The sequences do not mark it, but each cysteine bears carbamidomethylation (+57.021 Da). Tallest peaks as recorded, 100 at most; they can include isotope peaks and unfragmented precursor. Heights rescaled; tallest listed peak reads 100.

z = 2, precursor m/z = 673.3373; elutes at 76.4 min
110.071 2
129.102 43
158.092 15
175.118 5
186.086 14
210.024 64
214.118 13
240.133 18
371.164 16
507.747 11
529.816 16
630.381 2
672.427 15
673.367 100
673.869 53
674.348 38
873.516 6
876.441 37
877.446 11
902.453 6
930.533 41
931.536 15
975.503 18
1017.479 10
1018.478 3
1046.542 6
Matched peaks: 158.092 is a2, 175.118 is y1, 186.086 is b2, 371.164 is b4, 876.441 is y8, 877.446 is y8+i, 975.503 is y9, 1046.542 is y10
Likeliest peptide: NANAVTLTEAGER
Assignment confidence: very likely
Elemental formula: C54H92N18O22; Calculated monoisotopic mass: 1344.6634 Da; Error: -2.5 ppm; Share of listed intensity explained: 21%; Bonds covered: 5 of 12; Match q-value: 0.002; Precursor neutral mass: 1344.660 Da

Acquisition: Organism of origin: Pseudomonas putida KT2440. The sample: strain: PaW85 (KT2440 isogenic); material: whole cells; genotype: truA deletion; medium: M9 glucose + casamino acids; time: mid-log phase. Protein cleavage by trypsin. Spectra from LTQ Orbitrap XL.